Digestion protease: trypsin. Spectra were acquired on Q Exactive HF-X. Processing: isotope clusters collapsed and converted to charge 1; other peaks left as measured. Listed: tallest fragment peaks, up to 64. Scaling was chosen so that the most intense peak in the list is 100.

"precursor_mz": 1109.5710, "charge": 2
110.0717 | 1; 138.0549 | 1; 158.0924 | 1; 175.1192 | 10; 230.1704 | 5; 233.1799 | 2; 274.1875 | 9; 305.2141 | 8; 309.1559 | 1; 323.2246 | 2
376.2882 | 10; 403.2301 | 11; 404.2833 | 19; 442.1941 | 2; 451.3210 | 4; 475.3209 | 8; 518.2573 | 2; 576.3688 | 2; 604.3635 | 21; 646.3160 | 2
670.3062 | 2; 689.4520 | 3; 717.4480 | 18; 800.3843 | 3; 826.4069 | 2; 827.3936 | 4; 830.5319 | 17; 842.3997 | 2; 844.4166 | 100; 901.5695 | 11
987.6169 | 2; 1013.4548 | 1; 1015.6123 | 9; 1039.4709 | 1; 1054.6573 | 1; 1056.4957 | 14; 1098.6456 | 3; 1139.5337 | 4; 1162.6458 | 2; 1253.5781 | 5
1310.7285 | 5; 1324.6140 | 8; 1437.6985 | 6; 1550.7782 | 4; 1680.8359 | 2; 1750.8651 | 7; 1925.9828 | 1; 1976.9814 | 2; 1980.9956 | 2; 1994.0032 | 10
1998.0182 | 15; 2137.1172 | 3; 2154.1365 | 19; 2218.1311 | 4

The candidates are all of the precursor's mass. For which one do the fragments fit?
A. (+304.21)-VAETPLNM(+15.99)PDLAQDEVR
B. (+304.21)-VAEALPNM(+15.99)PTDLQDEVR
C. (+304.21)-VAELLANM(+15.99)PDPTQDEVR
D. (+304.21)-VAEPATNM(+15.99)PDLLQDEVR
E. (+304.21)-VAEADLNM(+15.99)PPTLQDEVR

(C)

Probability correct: 99%
Annotation:
844.4166: y7
604.3635: b3
404.2833: b1
717.4480: b4
830.5319: b5
1056.4957: y9
403.2301: y3
901.5695: b6
175.1192: y1
376.2882: a1
274.1875: y2
1015.6123: b7
1324.6140: y12-CH4SO
305.2141: whole tag
475.3209: b2
1750.8651: y16-CH4SO
1437.6985: y13-CH4SO
1310.7285: b10-CH4SO
1253.5781: y11-CH4SO
1139.5337: y10-CH4SO
1550.7782: y14-CH4SO
2218.1311: parent
827.3936: y7-NH3
1098.6456: b8-CH4SO
689.4520: a4
576.3688: a3
646.3160: y5
442.1941: DPTQ internal
826.4069: y7-H2O
518.2573: y4
987.6169: a7
1162.6458: b8
670.3062: PTQDEV internal
1039.4709: y9-NH3
158.0924: y1-NH3